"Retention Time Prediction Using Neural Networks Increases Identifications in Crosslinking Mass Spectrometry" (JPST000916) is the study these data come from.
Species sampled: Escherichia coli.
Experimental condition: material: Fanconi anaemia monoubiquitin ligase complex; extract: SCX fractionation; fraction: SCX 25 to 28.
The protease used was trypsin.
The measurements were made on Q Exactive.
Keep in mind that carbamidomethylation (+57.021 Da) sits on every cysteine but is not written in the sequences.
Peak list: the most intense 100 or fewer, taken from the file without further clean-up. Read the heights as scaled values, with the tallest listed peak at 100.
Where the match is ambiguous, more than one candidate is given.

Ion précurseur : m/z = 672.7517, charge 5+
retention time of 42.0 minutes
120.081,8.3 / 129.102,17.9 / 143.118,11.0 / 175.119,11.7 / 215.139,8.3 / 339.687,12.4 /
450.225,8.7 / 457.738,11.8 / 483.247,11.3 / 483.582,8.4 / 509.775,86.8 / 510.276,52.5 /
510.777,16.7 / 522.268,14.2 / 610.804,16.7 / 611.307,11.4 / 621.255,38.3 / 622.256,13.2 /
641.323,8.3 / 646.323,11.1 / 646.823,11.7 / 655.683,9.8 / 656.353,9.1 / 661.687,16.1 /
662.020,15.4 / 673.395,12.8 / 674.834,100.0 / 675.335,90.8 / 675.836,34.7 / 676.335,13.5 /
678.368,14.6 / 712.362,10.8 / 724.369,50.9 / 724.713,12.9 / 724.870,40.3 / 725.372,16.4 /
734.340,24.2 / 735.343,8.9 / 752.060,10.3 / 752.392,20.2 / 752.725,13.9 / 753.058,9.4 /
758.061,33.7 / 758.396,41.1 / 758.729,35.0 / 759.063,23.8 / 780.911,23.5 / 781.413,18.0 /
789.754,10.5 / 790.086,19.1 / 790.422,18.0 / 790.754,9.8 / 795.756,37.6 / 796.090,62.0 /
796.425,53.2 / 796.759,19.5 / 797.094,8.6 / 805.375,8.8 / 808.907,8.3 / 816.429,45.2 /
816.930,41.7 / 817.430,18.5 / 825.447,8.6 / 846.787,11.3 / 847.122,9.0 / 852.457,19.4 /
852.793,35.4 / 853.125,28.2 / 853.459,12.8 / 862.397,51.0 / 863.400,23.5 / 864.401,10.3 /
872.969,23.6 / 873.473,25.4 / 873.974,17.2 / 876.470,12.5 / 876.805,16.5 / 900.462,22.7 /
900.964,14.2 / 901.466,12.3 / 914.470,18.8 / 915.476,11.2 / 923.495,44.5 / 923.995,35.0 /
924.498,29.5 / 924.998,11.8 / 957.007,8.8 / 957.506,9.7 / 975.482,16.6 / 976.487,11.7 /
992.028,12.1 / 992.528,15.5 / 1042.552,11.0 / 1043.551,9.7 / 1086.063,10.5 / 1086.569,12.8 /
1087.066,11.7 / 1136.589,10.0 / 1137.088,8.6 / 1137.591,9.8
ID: M(ox)KETDIAGILTSTHTIALVGASDKPDRPSYR
Confidence: 0.99
PTMs: oxidation on M1; Theoretical neutral mass: 3358.7191 Da; Bonds covered: 21 of 30; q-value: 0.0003; Protein: Uncharacterized protein YccU (yccU, P75874); Organism: Escherichia coli; Measured neutral mass: 3358.722 Da
Assignments:
674.83,y12++
675.34,y12++ isotope
509.78,y8++
796.09,y22+++ isotope
796.43,y22+++ 2nd isotope
510.28,y8++ isotope
862.40,b8+
724.37,y13++
816.43,y15++
923.50,y17++
816.93,y15++ isotope
758.40,y21+++ isotope
724.87,y13++ isotope
621.26,b5+
795.76,y22+++
852.79,y24+++ isotope
758.73,y21+++ 2nd isotope
924.00,y17++ isotope
675.84,y12++ 2nd isotope
758.06,y21+++
924.50,y17++ 2nd isotope
853.13,y24+++ 2nd isotope
873.47,y16++ isotope
734.34,b6+
759.06,y21+++ 3rd isotope
872.97,y16++
863.40,b8+ isotope
780.91,y14++
900.46,b17++
796.76,y22+++ 3rd isotope
852.46,y24+++
817.43,y15++ 2nd isotope
781.41,y14++ isotope
873.97,y16++ 2nd isotope
610.80,y10++
510.78,y8++ 2nd isotope
975.48,b9+
725.37,y13++ 2nd isotope
661.69,y18+++
992.53,y18++ isotope
662.02,y18+++ isotope
678.37,y5+
900.96,b17++ isotope
522.27,y4+
676.34,y12++ 3rd isotope
622.26,b5+ isotope
1086.57,y20++ isotope
853.46,y24+++ 3rd isotope
339.69,y5++
901.47,b17++ 2nd isotope
992.03,y18++
925.00,y17++ 3rd isotope
646.82,y11++ isotope
175.12,y1+
976.49,b9+ isotope
1087.07,y20++ 2nd isotope
611.31,y10++ isotope
483.25,y13+++
646.32,y11++
1042.55,y19++
1086.06,y20++
864.40,b8+ 2nd isotope
1136.59,y21++
1137.59,y21++ 2nd isotope
957.51,b18++ isotope
735.34,b6+ isotope
805.38,b7+
957.01,b18++
450.23,y12+++
1137.09,y21++ isotope
483.58,y13+++ isotope
215.14,internal LT